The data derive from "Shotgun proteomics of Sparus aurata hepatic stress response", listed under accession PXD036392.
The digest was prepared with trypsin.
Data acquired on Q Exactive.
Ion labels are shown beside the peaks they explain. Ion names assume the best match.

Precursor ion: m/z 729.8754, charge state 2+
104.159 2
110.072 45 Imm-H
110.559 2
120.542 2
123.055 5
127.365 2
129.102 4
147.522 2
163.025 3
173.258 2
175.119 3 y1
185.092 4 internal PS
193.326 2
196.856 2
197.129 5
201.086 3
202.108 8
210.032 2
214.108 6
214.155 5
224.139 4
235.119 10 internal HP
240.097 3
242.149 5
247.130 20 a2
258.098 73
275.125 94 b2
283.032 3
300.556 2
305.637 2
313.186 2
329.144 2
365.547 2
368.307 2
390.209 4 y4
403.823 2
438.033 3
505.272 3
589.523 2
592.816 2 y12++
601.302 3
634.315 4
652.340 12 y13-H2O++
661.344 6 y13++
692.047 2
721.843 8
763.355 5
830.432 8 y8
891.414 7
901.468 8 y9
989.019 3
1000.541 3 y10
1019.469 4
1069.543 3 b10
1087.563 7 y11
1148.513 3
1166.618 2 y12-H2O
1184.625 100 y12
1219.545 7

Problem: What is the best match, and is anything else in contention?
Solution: HHPSVAPTLEGGTR
Assignment confidence: 0.99
Apparently also in the isolation window: QLAEQQEEASTAR (2+), giving b2 = 242.149, b3 = 313.186, y5 = 505.272, y6 = 634.315, y7 = 763.355, y8 = 891.414, y9 = 1019.469, y10 = 1148.513